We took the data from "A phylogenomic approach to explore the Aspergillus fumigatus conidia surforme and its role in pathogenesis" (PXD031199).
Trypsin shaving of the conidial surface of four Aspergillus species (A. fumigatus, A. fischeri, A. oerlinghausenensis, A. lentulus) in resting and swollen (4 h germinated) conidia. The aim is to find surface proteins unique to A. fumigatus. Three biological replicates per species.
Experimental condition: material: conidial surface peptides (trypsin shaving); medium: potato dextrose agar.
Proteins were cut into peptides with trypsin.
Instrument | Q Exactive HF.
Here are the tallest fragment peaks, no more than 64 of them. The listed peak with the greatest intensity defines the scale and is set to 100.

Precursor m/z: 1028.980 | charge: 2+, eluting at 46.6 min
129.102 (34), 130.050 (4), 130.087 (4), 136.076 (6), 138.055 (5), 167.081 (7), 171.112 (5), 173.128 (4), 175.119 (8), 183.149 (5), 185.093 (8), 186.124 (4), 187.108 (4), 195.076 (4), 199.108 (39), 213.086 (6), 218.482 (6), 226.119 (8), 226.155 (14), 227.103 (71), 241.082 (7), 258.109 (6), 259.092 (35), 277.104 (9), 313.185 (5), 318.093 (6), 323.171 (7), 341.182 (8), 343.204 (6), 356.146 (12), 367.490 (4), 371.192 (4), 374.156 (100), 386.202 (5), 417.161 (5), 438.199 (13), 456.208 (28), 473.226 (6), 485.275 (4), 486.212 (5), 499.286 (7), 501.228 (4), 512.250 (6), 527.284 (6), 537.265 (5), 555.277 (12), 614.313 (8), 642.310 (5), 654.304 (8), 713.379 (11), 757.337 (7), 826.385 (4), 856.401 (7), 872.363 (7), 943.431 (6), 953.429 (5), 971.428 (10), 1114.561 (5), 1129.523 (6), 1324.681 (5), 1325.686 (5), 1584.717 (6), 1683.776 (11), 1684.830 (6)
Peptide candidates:
* (+27.99)-SPKDVSDDVKAGEIDVPEE [70%]
* SPK(+27.99)DVSDDVKAGEIDVPEE [10%]
* S(+27.99)PKDVSDDVKAGEIDVPEE [5%]
Observed mass: 2055.945 Da
Fragment annotation (first sequence): y1-H2O (130.050) | a2 (185.093) | internal VS (187.108) | b2-H2O (195.076) | internal PE-CO (199.108) | b2 (213.086) | internal PK (226.155) | internal PE (227.103) | internal AGE (258.109) | y2-H2O (259.092) | y2 (277.104) | a3 (313.185) | internal SDD (318.093) | b3-H2O (323.171) | b3 (341.182) | y3-H2O (356.146) | internal AGEI (371.192) | y3 (374.156) | internal KAGE (386.202) | internal DVSD (417.161) | b4-H2O (438.199) | b4 (456.208) | y4 (473.226) | b9^2 (486.212) | a5 (527.284) | b5-H2O (537.265) | b5 (555.277) | a6 (614.313) | b6 (642.310) | b7 (757.337) | b8 (872.363) | a9 (943.431) | b9-H2O (953.429) | b9 (971.428) | b15 (1584.717)